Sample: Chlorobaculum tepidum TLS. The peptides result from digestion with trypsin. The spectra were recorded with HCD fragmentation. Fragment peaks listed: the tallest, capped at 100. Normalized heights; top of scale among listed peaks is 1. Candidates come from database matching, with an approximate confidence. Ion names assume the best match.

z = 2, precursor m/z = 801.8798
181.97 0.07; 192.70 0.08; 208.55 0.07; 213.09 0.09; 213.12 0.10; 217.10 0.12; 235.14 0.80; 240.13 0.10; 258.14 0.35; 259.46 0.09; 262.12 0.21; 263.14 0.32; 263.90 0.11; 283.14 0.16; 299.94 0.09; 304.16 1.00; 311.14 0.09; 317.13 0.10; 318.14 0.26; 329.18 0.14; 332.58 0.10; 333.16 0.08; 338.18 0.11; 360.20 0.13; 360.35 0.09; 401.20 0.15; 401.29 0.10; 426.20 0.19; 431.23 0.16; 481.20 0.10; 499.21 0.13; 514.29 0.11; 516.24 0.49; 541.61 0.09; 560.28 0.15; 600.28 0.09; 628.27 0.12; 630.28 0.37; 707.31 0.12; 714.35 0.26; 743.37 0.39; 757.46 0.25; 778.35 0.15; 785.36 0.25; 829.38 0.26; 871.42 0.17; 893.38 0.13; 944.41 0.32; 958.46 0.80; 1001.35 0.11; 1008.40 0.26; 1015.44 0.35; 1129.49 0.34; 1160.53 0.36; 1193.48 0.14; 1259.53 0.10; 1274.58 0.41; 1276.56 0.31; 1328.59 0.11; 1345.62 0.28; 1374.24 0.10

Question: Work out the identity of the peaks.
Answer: 213.09: internal PD, 240.13: b3-18, 258.14: b3, 304.16: y2, 317.13: internal NW[Oxidation], 329.18: b4, 426.20: b5-17, 499.21: y4-17, 516.24: y4, 628.27: b6-17, 630.28: y5, 743.37: y6, 871.42: y7, 958.46: y8, 1160.53: y9, 1274.58: y10, 1328.59: y11-17, 1345.62: y11

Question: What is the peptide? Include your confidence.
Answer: SAVANW[Oxidation]SQLNPDER, 0.90